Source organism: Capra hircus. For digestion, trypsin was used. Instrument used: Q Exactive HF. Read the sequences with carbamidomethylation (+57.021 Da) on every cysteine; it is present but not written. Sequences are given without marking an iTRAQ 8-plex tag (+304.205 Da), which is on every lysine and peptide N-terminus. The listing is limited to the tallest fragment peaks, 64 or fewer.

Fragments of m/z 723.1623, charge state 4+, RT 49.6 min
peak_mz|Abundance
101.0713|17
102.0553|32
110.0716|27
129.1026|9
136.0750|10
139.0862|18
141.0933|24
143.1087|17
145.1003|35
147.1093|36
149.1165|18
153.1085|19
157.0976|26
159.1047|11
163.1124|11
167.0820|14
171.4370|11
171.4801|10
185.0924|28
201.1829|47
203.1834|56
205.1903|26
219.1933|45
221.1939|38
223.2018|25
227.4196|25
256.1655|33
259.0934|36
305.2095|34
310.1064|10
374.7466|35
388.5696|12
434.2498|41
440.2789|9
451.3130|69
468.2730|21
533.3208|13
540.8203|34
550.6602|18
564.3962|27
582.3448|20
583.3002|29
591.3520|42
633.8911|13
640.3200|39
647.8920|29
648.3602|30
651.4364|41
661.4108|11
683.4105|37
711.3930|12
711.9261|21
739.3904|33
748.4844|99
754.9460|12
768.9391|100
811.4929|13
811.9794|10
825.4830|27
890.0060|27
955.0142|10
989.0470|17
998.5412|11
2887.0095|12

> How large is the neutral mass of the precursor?
From (m/z − 1.00728) × 4 we get 2888.620 Da.

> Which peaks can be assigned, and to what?
102.06 imm(E)
157.10 int(PS-CO)
167.08 int(PS-H2O)
185.09 int(PS)
259.09 int(EE)
305.21 cleaved tag
374.75 y4^2+
434.25 b1
451.31 y1
533.32 b2
540.82 b4^2+
564.40 y2
582.34 b5-H2O^2+
591.35 b5^2+
647.89 b6^2+
648.36 b3
651.44 y3
683.41 b7^2+
711.93 b8^2+
748.48 y4
768.94 b9^2+
825.48 b10^2+
890.01 b11^2+
989.05 b13-H2O^2+

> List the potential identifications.
EVDKTLAGNLEESFPSLK (confidence 99%)

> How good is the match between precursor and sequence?
Computed m/z 723.1639, giving -2.2 ppm error.

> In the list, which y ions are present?
y1, y2, y3 and y4.

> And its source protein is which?
Protein SAAL1 (SAAL1, A0A452EMB7), residues 453 to 470.

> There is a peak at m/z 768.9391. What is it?
The peak at m/z 768.9391 belongs to b9^2+, i.e. the first 9 residues (EVDKTLAGN), charge 2+.